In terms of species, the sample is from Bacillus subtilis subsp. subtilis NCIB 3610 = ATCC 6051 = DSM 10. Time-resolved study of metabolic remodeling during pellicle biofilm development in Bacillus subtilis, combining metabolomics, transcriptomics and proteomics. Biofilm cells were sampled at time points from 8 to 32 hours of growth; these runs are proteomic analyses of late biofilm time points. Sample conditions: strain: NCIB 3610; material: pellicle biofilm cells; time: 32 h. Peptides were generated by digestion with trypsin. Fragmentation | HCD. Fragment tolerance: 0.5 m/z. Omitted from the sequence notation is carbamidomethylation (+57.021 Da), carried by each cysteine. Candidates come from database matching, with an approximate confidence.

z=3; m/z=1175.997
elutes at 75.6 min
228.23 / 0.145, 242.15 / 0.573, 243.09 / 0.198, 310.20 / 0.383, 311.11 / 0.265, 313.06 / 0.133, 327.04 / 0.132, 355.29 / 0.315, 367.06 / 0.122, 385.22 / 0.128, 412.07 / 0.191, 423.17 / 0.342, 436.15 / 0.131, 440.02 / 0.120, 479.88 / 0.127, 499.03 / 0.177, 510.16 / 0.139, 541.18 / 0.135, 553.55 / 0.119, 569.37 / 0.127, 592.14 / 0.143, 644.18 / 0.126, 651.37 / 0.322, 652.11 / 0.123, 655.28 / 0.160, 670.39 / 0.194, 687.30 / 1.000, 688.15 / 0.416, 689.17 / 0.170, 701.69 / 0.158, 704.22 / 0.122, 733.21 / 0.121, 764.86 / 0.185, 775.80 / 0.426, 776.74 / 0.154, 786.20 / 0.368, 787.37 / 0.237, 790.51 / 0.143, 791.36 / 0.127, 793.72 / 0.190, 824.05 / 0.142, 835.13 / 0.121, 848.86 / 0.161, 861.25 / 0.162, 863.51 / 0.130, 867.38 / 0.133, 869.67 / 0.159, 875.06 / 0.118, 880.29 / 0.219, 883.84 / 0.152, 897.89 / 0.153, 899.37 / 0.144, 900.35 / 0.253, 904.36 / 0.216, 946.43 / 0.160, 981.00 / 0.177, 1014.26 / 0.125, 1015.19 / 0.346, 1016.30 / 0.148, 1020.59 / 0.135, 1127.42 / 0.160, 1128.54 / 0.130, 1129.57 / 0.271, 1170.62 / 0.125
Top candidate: AAVLGSGVM[Oxidation]GSGIAAHLANIGIPVLLLDIVPNDLTK (0.90)
Modified residues: oxidation on M9
Calculated monoisotopic mass: 3524.9640 Da
Cleavages seen: 14 of 35
Protein: Probable 3-hydroxyacyl-CoA dehydrogenase (fadN, O32178)
Protein positions: 8-43
Measured neutral mass: 3524.969 Da
Order taken from the database: A1-V3, G7-V8, M9-S11, G12-A18, N19-I20, G21-I22, P23-L26, P31-K36
Fragment matches:
228.23 / 0.145 [unassigned], 242.15 / 0.573 [b3], 243.09 / 0.198 [unassigned], 310.20 / 0.383 [unassigned], 311.11 / 0.265 [unassigned], 313.06 / 0.133 [unassigned], 327.04 / 0.132 [unassigned], 355.29 / 0.315 [b4], 367.06 / 0.122 [unassigned], 385.22 / 0.128 [unassigned], 412.07 / 0.191 [b5], 423.17 / 0.342 [unassigned], 436.15 / 0.131 [unassigned], 440.02 / 0.120 [unassigned], 479.88 / 0.127 [unassigned], 499.03 / 0.177 [b6], 510.16 / 0.139 [unassigned], 541.18 / 0.135 [unassigned], 553.55 / 0.119 [unassigned], 569.37 / 0.127 [unassigned], 592.14 / 0.143 [unassigned], 644.18 / 0.126 [unassigned], 651.37 / 0.322 [unassigned], 652.11 / 0.123 [unassigned], 655.28 / 0.160 [b8], 670.39 / 0.194 [unassigned], 687.30 / 1.000 [y6], 688.15 / 0.416 [y6 M+1], 689.17 / 0.170 [unassigned], 701.69 / 0.158 [unassigned], 704.22 / 0.122 [unassigned], 733.21 / 0.121 [unassigned], 764.86 / 0.185 [unassigned], 775.80 / 0.426 [y14^2], 776.74 / 0.154 [unassigned], 786.20 / 0.368 [y7], 787.37 / 0.237 [y7 M+1], 790.51 / 0.143 [b18^2], 791.36 / 0.127 [unassigned], 793.72 / 0.190 [unassigned], 824.05 / 0.142 [unassigned], 835.13 / 0.121 [unassigned], 848.86 / 0.161 [unassigned], 861.25 / 0.162 [unassigned], 863.51 / 0.130 [unassigned], 867.38 / 0.133 [unassigned], 869.67 / 0.159 [unassigned], 875.06 / 0.118 [unassigned], 880.29 / 0.219 [unassigned], 883.84 / 0.152 [unassigned], 897.89 / 0.153 [unassigned], 899.37 / 0.144 [y8], 900.35 / 0.253 [unassigned], 904.36 / 0.216 [b20^2], 946.43 / 0.160 [b11], 981.00 / 0.177 [unassigned], 1014.26 / 0.125 [y9], 1015.19 / 0.346 [unassigned], 1016.30 / 0.148 [unassigned], 1020.59 / 0.135 [unassigned], 1127.42 / 0.160 [y10], 1128.54 / 0.130 [y10 M+1], 1129.57 / 0.271 [unassigned], 1170.62 / 0.125 [unassigned]